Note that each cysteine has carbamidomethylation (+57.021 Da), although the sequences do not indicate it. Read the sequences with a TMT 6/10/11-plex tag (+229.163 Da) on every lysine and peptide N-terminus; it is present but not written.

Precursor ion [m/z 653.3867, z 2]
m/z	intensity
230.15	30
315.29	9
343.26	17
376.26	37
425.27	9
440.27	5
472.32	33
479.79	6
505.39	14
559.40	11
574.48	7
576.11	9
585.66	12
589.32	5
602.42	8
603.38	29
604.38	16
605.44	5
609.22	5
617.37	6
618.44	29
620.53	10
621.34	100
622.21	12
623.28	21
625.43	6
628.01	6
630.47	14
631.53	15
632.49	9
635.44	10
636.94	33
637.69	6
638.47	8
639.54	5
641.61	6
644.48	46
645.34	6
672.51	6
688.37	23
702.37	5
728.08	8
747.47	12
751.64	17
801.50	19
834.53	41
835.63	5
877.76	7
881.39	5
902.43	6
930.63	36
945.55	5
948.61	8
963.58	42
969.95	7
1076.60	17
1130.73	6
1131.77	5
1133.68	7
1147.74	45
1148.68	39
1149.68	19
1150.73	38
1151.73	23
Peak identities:
- y1, 376.26
- y2, 505.39
- y3, 618.44
- y4, 747.47
- y5, 834.53
- y6, 963.58
- b1, 343.26
- b2, 472.32
- b3, 559.40
- b4, 688.37
- b5, 801.50
- b6, 930.63
- y6-H2O, 945.55
- a1, 315.29
- p-H2O++, 644.48
- y5 iso1, 835.63
Sequences that fit:
* LESEIEK - very likely, 85%
* IESELEK - long shot, 15%
The I/L forms fit the peaks equally well.
Modified residues: only the fixed ones
Molecular formula: C52[13C]8H102N10[15N]2O19
Precursor error: -0.4 ppm
Share of listed intensity explained: 36%
Backbone bonds with an ion: 6 of 6
Precursor neutral mass: 1304.759 Da
Order taken from the database: none

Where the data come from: Source organism: Homo sapiens. Sample conditions: run type: fraction series; strain: Jurkat; material: cells; health: T-cell acute lymphoblastic leukemia cell line; time: 4 hours; tmt channels: vehicle (DMSO) x3, ALV1 1 µM, ALV2 1 µM; fraction: 22. Peptides were produced with trypsin as the protease. Acquisition: CID on Orbitrap Fusion Lumos. Low-resolution MS/MS; allow 0.5 m/z on fragment masses.